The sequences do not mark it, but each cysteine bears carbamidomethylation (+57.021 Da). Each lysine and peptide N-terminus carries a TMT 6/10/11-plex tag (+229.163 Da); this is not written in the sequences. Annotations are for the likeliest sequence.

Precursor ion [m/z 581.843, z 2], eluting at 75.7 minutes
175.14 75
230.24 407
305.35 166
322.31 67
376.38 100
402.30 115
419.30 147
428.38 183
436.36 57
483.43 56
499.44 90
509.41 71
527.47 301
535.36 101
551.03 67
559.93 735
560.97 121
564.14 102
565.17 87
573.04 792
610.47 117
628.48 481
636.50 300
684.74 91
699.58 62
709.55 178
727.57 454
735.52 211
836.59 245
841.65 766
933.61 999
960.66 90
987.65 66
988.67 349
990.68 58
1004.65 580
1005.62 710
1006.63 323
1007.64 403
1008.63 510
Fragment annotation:
175.14  y1
305.35  y2-17
322.31  y2
428.38  b2
436.36  y3
499.44  a3
509.41  b3-18
527.47  b3
535.36  y4
573.04  precursor-18^2+
610.47  b4-18
628.48  b4
636.50  y5
699.58  a5
709.55  b5-18
727.57  b5
735.52  y6
836.59  y7
841.65  b6
960.66  a7
988.67  b7
What it could be:
  PTVTVNFR (0.99)
Theoretical neutral mass: 1161.6709 Da
Matched intensity: 48%
Cleavages seen: 7 of 7
Protein match: Eukaryotic translation initiation factor 4 gamma 1 (EIF4G1, Q04637)
Residues: 833-840
Observed mass: 1161.671 Da

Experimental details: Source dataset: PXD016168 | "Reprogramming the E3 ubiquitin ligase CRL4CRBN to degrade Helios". This sample is of Homo sapiens origin. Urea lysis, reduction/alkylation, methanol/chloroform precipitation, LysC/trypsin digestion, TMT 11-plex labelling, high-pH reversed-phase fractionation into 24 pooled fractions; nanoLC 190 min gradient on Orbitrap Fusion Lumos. The sample: run type: fraction series; strain: Jurkat; material: cells; health: T-cell acute lymphoblastic leukemia cell line; time: 4 hours; tmt channels: vehicle (DMSO) x3, ALV1 1 µM, ALV2 1 µM; fraction: 20. Protease: trypsin. Peptides were fragmented with CID and the spectra were recorded on Orbitrap Fusion Lumos. The fragment scans are low resolution (about ±0.5 m/z).